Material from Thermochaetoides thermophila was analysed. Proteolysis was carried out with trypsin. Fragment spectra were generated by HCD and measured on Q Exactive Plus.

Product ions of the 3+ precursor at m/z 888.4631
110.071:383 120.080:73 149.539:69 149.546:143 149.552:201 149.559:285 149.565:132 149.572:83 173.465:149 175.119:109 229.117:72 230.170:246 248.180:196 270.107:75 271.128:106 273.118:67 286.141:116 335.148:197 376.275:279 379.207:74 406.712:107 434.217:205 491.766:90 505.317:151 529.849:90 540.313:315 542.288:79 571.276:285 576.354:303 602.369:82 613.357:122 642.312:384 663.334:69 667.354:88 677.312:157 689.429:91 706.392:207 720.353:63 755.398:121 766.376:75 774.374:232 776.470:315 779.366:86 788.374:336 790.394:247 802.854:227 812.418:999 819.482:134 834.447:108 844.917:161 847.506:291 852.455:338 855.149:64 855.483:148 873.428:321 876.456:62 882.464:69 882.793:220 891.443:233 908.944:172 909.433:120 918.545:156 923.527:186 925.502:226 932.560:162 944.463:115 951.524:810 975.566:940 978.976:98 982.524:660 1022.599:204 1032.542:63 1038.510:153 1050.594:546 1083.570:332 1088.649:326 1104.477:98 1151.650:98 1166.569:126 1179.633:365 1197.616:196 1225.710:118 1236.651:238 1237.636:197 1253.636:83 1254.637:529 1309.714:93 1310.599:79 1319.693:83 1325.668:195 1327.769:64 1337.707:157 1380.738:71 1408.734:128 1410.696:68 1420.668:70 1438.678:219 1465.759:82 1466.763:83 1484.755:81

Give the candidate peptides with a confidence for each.
(+229.16)-DNSMLTFQGSQHLGAASIAEK(+229.16)
Posterior probability: 99%
Also possible: n/a

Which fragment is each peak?
376.275 -> y1, 505.317 -> y2, 576.354 -> y3, 776.470 -> y5, 847.506 -> y6, 918.545 -> y7, 975.566 -> y8, 1088.649 -> y9, 1225.710 -> y10, 613.357 -> y10(2+), 677.312 -> b4, 790.394 -> b5, 891.443 -> b6, 1038.510 -> b7, 1166.569 -> b8, 1438.678 -> b11, 788.374 -> b12(2+), 844.917 -> b13(2+), 873.428 -> b14(2+), 908.944 -> b15(2+), 944.463 -> b16(2+), 1420.668 -> b11-18, 779.366 -> b12-18(2+), 978.976 -> b17-18(2+), 882.464 -> parent-18(3+), 882.793 -> parent-17(3+), 273.118 -> internal-QGS, 379.207 -> internal-QHL, 110.071 -> imm. H, 120.080 -> imm. F, 230.170 -> whole tag

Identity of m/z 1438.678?
m/z 1438.678 is identified as b11, representing the first 11 residues (DNSMLTFQGSQ), charge 1+.

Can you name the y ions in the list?
y1, y2, y3, y5, y6, y7, y8, y9 and y10.